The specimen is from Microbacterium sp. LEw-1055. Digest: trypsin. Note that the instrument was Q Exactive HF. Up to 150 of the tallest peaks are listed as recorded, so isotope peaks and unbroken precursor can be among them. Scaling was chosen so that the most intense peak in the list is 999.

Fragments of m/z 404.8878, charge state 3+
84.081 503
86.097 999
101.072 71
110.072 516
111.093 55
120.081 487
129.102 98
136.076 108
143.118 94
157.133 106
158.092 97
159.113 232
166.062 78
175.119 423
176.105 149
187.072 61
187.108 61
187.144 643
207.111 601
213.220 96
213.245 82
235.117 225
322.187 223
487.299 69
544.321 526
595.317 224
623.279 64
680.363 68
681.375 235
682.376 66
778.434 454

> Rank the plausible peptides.
VSFTPHGAQLR [firm, 99%]

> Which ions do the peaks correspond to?
86.097 is immonium L/I | 101.072 is immonium Q | 110.072 is immonium H | 120.081 is immonium F | 158.092 is y1-17 | 159.113 is a2 | 175.119 is y1 | 187.108 is b2 | 235.117 is int PH | 487.299 is y4 | 544.321 is y5 | 681.375 is y6 | 682.376 is y6 13C | 778.434 is y7

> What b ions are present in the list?
b2.

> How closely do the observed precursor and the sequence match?
Compared with the calculated m/z (404.8876), the error amounts to +0.4 ppm.

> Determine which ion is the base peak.
It is immonium L/I at m/z 86.097: the immonium ion of leucine or isoleucine.